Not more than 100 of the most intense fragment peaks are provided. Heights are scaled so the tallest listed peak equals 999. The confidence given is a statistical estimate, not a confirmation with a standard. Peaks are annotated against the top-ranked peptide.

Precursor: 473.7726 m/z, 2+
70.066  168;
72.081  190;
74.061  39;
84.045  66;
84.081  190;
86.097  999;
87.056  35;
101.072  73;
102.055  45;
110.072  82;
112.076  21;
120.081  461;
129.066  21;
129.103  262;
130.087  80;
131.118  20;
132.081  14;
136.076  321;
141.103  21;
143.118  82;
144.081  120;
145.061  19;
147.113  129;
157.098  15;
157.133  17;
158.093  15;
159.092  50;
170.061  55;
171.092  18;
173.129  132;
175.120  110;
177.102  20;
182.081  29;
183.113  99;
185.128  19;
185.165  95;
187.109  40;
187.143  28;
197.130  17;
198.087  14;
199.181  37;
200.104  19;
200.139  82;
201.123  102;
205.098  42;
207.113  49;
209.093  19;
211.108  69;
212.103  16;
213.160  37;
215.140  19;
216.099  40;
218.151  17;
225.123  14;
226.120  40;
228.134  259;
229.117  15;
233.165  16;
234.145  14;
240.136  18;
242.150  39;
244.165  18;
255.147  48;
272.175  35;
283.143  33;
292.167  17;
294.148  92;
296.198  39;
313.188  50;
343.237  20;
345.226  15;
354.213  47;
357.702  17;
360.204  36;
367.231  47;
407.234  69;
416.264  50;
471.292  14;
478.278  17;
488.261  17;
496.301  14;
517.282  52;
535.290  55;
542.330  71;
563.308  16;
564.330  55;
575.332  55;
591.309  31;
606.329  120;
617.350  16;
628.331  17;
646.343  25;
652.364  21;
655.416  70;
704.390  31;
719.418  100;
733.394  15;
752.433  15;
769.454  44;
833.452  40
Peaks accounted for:
147.113: y1+
294.148: y2+
407.234: y3+
535.290: y4+
606.329: y5+
719.418: y6+
360.204: y6++
833.452: y7+
228.134: b2+
129.103: y1-H2O+
130.087: y1-NH3+
343.237: y3-CH4SO+
471.292: y4-CH4SO+
517.282: y4-H2O+
542.330: y5-CH4SO+
655.416: y6-CH4SO+
769.454: y7-CH4SO+
211.108: b2-NH3+
200.139: a2+
313.188: internal LAQ
84.045: Q-NH3 immonium
84.081: K-NH3 immonium
86.097: L/I immonium
87.056: N immonium
101.072: Q immonium
Interpretation: LNLAQLM(+15.99)K
Probability correct: 99%
Theoretical neutral mass: 945.5317 Da; Bonds covered: 7 of 7; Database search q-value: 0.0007; Source protein: Dihydrolipoyl dehydrogenase (SMACR_08297, A0A8S8ZJB7); Position in protein: 115-122; Precursor neutral mass: 945.531 Da; Residues whose order the peaks leave open: none

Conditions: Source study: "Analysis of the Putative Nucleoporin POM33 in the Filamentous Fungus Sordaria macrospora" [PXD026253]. Organism of origin: Sordaria macrospora. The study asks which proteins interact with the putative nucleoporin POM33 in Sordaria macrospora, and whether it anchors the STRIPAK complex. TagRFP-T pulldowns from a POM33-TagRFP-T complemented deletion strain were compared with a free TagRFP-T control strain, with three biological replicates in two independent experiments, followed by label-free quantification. Sample details: material: mycelium; medium: biomalt maize medium (BMM), liquid; time: 3 days growth; extract: anti-TagRFP-T pulldown, in-gel tryptic digest. Peptides were generated by digestion with trypsin. Note that the instrument was Q Exactive HF. Multiply charged fragments may be listed at their singly charged m/z, since the data were charge-deconvoluted.